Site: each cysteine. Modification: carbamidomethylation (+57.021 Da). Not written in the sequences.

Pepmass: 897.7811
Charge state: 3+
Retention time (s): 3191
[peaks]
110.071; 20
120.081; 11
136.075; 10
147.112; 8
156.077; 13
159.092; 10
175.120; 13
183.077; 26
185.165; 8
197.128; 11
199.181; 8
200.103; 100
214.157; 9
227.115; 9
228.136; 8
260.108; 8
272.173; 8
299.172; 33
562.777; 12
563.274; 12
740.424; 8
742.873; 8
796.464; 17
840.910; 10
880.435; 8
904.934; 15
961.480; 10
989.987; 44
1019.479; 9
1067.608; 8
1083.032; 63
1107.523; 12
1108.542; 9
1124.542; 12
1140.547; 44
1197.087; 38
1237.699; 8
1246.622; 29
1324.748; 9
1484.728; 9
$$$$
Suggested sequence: AQVLDWGLQEQLWPHMEAMRPR
Probability: 99%
Share of listed intensity explained: 67%
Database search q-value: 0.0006
Protein match: Inositol-3-phosphate synthase 1 (ISYNA1, Q2NL29)
Protein's organism: Bos taurus
Assignments: y1 at 175.120, y2 at 272.173, y9 at 1124.542, y9²⁺ at 562.777, y13²⁺ at 840.910, y14²⁺ at 904.934, y15²⁺ at 961.480, y16²⁺ at 989.987, y17²⁺ at 1083.032, y19²⁺ at 1197.087, y20²⁺ at 1246.622, b2 at 200.103, b3 at 299.172, y9-NH3 at 1107.523, b2-NH3 at 183.077, int QV at 228.136, Imm-H at 110.071, Imm-W at 159.092, y9²⁺ iso1 at 563.274

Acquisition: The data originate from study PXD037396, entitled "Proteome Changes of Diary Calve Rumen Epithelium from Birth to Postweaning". Origin (species): Bos taurus. Sample conditions: strain: Holstein; material: rumen epithelium. The proteins had been digested by trypsin. Data were collected with HCD fragmentation on Q Exactive HF.